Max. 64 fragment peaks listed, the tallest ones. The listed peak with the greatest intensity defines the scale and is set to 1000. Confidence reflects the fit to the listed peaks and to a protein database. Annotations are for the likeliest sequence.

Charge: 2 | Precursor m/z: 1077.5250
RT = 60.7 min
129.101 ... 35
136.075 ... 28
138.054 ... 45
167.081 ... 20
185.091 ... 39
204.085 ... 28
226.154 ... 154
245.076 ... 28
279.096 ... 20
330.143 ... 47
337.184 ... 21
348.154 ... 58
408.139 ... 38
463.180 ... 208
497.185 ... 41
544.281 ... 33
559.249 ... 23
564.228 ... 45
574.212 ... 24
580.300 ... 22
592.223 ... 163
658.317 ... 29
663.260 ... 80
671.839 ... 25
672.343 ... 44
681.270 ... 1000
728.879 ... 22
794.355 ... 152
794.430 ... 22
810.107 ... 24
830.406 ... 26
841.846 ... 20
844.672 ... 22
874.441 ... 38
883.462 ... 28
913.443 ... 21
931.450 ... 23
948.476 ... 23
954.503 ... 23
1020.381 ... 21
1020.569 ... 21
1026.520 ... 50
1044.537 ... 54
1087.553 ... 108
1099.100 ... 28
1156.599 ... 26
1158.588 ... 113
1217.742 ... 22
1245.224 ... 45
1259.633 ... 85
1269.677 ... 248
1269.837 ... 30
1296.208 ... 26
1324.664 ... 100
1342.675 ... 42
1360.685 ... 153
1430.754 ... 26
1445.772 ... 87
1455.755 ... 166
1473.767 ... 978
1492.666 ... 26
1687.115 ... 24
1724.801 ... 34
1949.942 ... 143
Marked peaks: 497.19 -> y4 | 681.27 -> y6 | 794.36 -> y7 | 1724.80 -> y16 | 1949.94 -> y18 | 874.44 -> b8 | 1087.55 -> b10 | 544.28 -> b10++ | 1158.59 -> b11 | 1259.63 -> b12 | 1360.69 -> b13 | 1473.77 -> b14 | 663.26 -> y6-H2O | 1342.68 -> b13-H2O | 671.84 -> b13-H2O++ | 1455.76 -> b14-H2O | 728.88 -> b14-NH3++ | 1445.77 -> a14 | 167.08 -> internal PS-H2O | 185.09 -> internal PS | 226.15 -> internal PK | 245.08 -> internal DE | 279.10 -> internal YD | 330.14 -> internal PSY-H2O | 348.15 -> internal PSY | 408.14 -> internal YDE | 463.18 -> internal PSYD | 559.25 -> internal PPSYN | 592.22 -> internal PSYDE | 658.32 -> internal PPSYNV | 136.08 -> Y immonium
Peptide call: GFPKPPSYNVATTLPSYDEA (0.90)
Mods: none
Theoretical neutral mass: 2153.0317 Da
Explained intensity: 77%
Backbone bonds with an ion: 9 of 19
From protein: Nedd4 family interacting protein 1 (NDFIP1, A0A3Q1MAX3)
Precursor neutral mass: 2153.035 Da
Residues the ladder does not order: G1-F2, P3-K4, P5-Y8, N9-V10, P15-S16, Y17-A20

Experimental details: The analysed material came from Bos taurus. Protease treatment was omitted before the peptides were measured.